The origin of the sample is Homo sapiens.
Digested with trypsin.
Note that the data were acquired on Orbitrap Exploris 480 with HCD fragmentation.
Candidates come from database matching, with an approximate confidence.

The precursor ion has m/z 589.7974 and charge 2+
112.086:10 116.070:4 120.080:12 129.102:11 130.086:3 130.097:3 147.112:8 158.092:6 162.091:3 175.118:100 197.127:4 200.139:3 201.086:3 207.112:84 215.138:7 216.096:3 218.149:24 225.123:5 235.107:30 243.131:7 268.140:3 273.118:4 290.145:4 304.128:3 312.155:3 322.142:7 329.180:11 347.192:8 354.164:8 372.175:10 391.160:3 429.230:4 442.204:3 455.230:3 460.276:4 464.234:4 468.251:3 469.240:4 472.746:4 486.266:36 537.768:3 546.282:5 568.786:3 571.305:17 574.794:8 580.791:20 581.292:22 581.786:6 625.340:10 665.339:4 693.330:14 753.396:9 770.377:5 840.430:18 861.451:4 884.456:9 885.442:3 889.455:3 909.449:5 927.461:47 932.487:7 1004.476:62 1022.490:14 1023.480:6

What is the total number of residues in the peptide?
Its length is 10 residues.

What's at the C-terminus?
Residue: arginine (R).

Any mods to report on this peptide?
Nope.

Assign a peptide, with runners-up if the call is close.
- SFSSQRPVDR [0.99]

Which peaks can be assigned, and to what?
imm. R-NH3 = 112.086 | imm. F = 120.080 | y1-NH3+ = 158.092 | y1+ = 175.118 | int(PV) = 197.127 | a2+ = 207.112 | int(SQ) = 216.096 | b2+ = 235.107 | y2-NH3+ = 273.118 | y2+ = 290.145 | b3-H2O+ = 304.128 | int(PVD) = 312.155 | b3+ = 322.142 | b4-H2O+ = 391.160 | y7++ = 429.230 | y8-NH3++ = 464.234 | y4-H2O+ = 468.251 | y4-NH3+ = 469.240 | y8++ = 472.746 | y4+ = 486.266 | y9-NH3++ = 537.768 | y9++ = 546.282 | p-H2O++ = 580.791 | p-H2O++ 13C = 581.292 | y5-NH3+ = 625.340 | a6+ = 665.339 | b6+ = 693.330 | y6-NH3+ = 753.396 | y7-NH3+ = 840.430 | a8+ = 861.451 | b8+ = 889.455 | y8-NH3+ = 927.461 | b9+ = 1004.476

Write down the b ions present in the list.
b2, b3, b6, b8 and b9.